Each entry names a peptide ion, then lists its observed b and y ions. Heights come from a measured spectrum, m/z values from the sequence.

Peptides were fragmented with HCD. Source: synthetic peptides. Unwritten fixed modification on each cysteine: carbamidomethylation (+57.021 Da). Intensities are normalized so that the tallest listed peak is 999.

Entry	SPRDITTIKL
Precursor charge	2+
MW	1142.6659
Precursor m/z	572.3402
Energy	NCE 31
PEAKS
132.102 20 [y1]
260.197 428 [y2]
373.281 20 [y3]
386.203 19 [b7++]
456.220 47 [b4]
506.793 27 [b9++]
569.304 36 [b5]
670.352 98 [b6]
771.400 575 [b7]
884.484 999 [b8]
1012.579 27 [b9]

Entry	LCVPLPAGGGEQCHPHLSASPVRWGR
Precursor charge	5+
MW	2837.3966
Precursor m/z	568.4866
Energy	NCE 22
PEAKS
274.122 249 [b2]
373.190 280 [b3]
454.918 21 [y12+++]
470.243 152 [b4]
508.275 20 [y9++]
553.948 36 [y14+++]
583.327 633 [b5]
596.634 50 [y15+++]
639.648 36 [y16+++]
658.655 164 [y17+++]
677.662 258 [y18+++]
681.873 39 [y12++]
696.670 999 [y19+++]
720.349 501 [y20+++]
750.403 23 [y13++]
751.417 30 [b7]
752.700 393 [y21+++]
830.418 14 [y14++]

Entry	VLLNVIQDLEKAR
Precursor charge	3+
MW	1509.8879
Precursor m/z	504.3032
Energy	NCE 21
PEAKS
175.119 2 [y1]
213.160 217 [b2]
246.156 2 [y2]
308.692 5 [y5++]
326.244 30 [b3]
366.206 3 [y6++]
374.251 5 [y3]
430.235 17 [y7++]
440.287 16 [b4]
486.777 123 [y8++]
503.294 3 [y4]
536.311 67 [y9++]
539.355 16 [b5]
593.333 274 [y10++]
616.378 3 [y5]
649.875 999 [y11++]
652.439 2 [b6]
706.417 139 [y12++]
731.405 6 [y6]
859.463 10 [y7]
895.525 2 [b8]
972.547 7 [y8]
1071.616 1 [y9]

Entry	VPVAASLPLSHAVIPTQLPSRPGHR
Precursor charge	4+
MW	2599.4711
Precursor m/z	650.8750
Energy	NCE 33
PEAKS
175.119 520 [y1]
197.128 695 [b2]
296.197 108 [b3]
367.234 117 [b4]
466.252 75 [y4]
536.811 40 [b11++]
555.981 204 [y15+++]
572.330 142 [b12++]
584.992 142 [y16+++]
621.864 48 [b13++]
622.687 44 [y17+++]
623.344 775 [y11++]
655.038 959 [y18+++]
679.886 329 [y12++]
692.732 101 [y19+++]
721.743 163 [y20+++]
729.420 692 [y13++]
745.422 222 [y21+++]
764.939 887 [y14++]
769.101 753 [y22+++]
802.124 131 [y23+++]
806.438 83 [y7]
833.468 351 [y15++]
834.475 186 [y24+++]
876.984 305 [y16++]
933.526 125 [y17++]
982.053 999 [y18++]
1038.595 76 [y19++]
1082.111 52 [y20++]
1245.681 46 [y11]